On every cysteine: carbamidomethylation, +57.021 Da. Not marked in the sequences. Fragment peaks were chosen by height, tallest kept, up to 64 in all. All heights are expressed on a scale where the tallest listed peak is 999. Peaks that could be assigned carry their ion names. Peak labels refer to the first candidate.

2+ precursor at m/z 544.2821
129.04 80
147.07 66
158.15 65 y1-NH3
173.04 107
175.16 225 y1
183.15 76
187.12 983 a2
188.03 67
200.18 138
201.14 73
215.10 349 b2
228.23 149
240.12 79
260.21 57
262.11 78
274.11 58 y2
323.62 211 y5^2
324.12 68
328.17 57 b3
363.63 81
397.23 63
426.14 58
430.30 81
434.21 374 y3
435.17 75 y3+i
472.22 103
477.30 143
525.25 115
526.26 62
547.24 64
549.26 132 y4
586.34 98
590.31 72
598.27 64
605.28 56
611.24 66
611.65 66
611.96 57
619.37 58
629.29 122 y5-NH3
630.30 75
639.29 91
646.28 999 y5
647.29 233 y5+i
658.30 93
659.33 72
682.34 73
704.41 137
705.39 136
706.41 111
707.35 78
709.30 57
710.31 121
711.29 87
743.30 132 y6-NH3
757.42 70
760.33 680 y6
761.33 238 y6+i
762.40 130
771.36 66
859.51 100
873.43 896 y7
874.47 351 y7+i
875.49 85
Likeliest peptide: TIINPDCVR
Match probability: 99%
Mods: only the fixed ones
Matched intensity: 61%
Cleavages seen: 7 of 8
Species: Trichodesmium erythraeum
Neutral mass: 1086.550 Da

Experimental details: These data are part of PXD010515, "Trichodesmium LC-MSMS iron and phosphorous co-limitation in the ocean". The biological material was derived from Trichodesmium erythraeum IMS101. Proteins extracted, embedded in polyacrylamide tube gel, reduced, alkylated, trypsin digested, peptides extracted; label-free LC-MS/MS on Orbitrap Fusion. Recorded for this sample: strain: IMS101. Protease used: trypsin. The experiment used Orbitrap Fusion as its mass spectrometer. MS2 resolution: low (0.5 m/z tolerance).